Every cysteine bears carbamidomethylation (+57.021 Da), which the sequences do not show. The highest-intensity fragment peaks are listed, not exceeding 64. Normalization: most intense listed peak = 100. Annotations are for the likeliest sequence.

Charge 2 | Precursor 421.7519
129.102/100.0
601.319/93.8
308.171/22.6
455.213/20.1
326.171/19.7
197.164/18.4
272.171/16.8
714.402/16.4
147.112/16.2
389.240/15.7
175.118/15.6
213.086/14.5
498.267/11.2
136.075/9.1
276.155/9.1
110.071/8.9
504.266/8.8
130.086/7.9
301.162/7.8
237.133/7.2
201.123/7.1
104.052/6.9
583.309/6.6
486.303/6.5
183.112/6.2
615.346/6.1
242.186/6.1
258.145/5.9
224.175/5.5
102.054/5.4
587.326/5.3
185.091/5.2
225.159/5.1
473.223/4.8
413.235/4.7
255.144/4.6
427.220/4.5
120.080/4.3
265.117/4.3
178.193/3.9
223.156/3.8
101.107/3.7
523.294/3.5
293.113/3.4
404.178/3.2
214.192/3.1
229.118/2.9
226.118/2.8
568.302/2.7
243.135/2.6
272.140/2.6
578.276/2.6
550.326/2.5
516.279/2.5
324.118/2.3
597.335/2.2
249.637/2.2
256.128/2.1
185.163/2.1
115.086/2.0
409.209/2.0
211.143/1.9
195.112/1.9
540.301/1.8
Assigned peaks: a1 at 101.11; immonium E at 102.05; y1-H2O at 129.10; y1-NH3 at 130.09; y1 at 147.11; a2 at 214.19; b2-H2O at 224.18; b2-NH3 at 225.16; b2 at 242.19; y2-H2O at 258.15; y2 at 276.16; y5²⁺ at 301.16; internal LPD at 326.17; y3 at 389.24; p-NH3²⁺ at 413.24; internal PDLE at 455.21; y4 at 504.27; b5-NH3 at 550.33; y5-H2O at 583.31; y5 at 601.32; y6 at 714.40
Possible peptides:
  KLPDLEK, 99%
Modifications: none | Precursor error: -2.0 ppm | Matched intensity: 60% | Backbone bonds with an ion: 6 of 6 | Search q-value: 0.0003 | Species: Homo sapiens | Order not fixed by the main ion series: none

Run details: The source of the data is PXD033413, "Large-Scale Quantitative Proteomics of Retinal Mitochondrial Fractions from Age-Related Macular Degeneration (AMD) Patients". The sample was obtained from Homo sapiens. Sample conditions: material: retinal pigment epithelium, organelle-enriched fraction; clinical group: no AMD (Minnesota Grading System stage 1). Enzyme used for proteolysis: trypsin. Source instrument: Orbitrap Fusion Lumos.